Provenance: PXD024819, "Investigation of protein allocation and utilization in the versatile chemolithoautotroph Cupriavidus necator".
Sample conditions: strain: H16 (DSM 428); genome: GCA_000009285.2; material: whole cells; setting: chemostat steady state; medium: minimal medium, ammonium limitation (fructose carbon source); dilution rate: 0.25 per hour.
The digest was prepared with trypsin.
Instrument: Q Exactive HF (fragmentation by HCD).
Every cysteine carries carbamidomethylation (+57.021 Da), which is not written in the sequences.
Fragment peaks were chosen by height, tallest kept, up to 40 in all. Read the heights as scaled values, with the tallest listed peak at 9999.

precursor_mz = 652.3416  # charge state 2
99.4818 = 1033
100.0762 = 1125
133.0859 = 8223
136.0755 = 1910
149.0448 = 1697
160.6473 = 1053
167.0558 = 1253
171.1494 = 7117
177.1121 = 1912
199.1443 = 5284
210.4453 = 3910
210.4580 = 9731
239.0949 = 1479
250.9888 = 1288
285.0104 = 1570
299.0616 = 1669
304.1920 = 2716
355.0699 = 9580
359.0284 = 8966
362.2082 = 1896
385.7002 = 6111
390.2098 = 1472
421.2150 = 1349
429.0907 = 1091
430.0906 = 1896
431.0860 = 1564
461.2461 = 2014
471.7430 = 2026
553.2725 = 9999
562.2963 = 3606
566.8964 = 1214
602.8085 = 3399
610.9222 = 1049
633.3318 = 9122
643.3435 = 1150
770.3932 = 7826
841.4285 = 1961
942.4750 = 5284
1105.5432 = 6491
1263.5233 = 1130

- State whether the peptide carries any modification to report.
  Modifications to report: none.

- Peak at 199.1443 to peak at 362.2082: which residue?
  Measured gap 163.0639 versus residue mass 163.0633: a match to tyrosine (Y).

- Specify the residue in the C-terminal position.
  Residue: arginine (R).

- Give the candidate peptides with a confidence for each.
  VVYTAHATATGGR
Probability: 99%
Lower-ranked matches: none in contention

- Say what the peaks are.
  imm(Y) = 136.0755 | a2 = 171.1494 | b2 = 199.1443 | b3 = 362.2082 | y8^2 = 385.7002 | y4 = 390.2098 | y9^2 = 421.2150 | y5 = 461.2461 | y10^2 = 471.7430 | y11^2 = 553.2725 | y6 = 562.2963 | y12^2 = 602.8085 | y7 = 633.3318 | prec-18^2 = 643.3435 | y8 = 770.3932 | y9 = 841.4285 | y10 = 942.4750 | y11 = 1105.5432

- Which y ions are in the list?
  y4, y5, y6, y7, y8, y9, y10, y11 and y12.

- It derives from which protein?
  Organic hydroperoxide resistance protein (ohr, Q0K4W6), residues 6 to 18.